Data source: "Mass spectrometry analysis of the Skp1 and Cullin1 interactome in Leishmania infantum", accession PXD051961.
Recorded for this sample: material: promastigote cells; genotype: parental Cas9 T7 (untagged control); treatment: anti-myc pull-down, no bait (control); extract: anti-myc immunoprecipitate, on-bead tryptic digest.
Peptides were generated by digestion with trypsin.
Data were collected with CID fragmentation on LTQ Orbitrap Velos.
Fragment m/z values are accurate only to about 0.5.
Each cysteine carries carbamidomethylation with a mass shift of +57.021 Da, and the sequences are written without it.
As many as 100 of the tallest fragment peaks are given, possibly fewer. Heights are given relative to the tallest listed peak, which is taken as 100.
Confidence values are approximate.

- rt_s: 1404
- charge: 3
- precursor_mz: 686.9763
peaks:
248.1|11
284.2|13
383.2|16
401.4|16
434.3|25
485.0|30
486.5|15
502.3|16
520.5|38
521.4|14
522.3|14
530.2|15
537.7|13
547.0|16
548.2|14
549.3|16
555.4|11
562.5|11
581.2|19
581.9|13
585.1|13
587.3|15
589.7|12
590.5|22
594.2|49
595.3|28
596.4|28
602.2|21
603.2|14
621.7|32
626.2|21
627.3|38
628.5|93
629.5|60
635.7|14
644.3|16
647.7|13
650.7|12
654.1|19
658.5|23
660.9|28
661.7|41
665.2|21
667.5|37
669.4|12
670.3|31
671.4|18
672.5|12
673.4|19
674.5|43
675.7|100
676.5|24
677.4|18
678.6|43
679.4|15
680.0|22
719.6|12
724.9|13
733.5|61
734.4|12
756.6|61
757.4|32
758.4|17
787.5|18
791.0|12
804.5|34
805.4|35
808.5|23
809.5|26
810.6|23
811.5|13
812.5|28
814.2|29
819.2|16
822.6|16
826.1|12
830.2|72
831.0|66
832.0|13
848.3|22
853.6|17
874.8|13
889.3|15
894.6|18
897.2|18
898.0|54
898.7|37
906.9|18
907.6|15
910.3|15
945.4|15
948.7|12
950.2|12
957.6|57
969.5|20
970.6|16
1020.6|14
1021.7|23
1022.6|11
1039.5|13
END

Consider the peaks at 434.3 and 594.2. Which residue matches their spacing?
The peaks are 159.9 apart, matching cysteine (C) with carbamidomethylation with residue mass 160.0.

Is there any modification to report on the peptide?
No modification to report.

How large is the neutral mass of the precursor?
(m/z − 1.00728) × 3 = 2057.907 Da.

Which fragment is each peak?
248.1,y2 +TK
434.3,y4 +SV
594.2,y5 +C
808.5,y7 +DV
1039.5,y9 +AC
520.5,y9 2+
585.1,y10 2+ +E
628.5,y11 2+ +S
756.6,y13 2+ +QQ
830.2,y14 2+ +F
1020.6,b9
626.2,b11 2+ +AC
733.5,b13 2+ +DV
383.2,b4-H2O
530.2,b5-H2O
804.5,b7 or b14-H2O 2+

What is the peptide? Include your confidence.
VDSVFQQSEACDVCSVTK, probability 0.99